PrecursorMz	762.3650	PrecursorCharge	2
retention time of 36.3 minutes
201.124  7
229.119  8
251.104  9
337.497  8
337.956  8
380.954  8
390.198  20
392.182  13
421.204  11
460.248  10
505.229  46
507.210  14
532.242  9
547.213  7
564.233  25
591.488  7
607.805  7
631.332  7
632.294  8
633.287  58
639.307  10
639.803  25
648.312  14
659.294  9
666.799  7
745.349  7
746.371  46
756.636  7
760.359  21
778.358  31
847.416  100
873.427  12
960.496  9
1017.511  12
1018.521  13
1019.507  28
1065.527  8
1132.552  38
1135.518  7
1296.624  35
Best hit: DLYDGLTIQDADGK, probability 0.99
Mods: none
Theoretical neutral mass: 1522.7151 Da
Mass error: +0.2 ppm
Bond coverage: 9 of 13
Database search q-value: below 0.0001
Organism: Brucella abortus
Peak annotations:
201.124  a2
229.119  b2
390.198  y4
392.182  b3
505.229  y5
507.210  b4
564.233  b5
633.287  y6
639.307  y12-18^2
639.803  y12-17^2
648.312  y12^2
746.371  y7
760.359  b7-18
778.358  b7
847.416  y8
873.427  b8-18
960.496  y9
1017.511  y10
1018.521  y10 M+1
1019.507  b9
1132.552  y11

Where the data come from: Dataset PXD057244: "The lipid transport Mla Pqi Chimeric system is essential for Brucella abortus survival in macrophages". The material is from Brucella abortus. The sample: material: cell lysate; extract: Strep-tag affinity pull-down of MpcA (MagStrep XT beads). Cleavage enzyme: trypsin. MS used: timsTOF Pro.